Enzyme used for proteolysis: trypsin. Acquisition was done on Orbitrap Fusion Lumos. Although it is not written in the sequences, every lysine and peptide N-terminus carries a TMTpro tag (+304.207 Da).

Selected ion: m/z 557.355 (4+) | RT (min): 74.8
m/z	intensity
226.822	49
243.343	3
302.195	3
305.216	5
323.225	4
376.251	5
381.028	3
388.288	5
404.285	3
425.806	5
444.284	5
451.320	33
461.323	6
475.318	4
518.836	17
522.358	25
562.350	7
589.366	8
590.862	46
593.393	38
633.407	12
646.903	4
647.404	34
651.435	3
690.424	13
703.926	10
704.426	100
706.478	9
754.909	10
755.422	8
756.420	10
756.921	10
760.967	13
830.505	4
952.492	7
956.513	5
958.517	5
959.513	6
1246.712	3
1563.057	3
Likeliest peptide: KLADSGLNIIAAK
Posterior probability: 99%
Calculated mass: 2225.3929 Da
Intensity explained: 62%
Cleavages seen: 11 of 12
Precursor neutral mass: 2225.391 Da
Explained peaks:
- cleaved tag, 305.216
- b2^2, 425.806
- y1, 451.320
- b3^2, 461.323
- b4^2, 518.836
- y2, 522.358
- b5^2, 562.350
- b6^2, 590.862
- y3, 593.393
- b7^2, 647.404
- b8^2, 704.426
- y4, 706.478
- b9^2, 760.967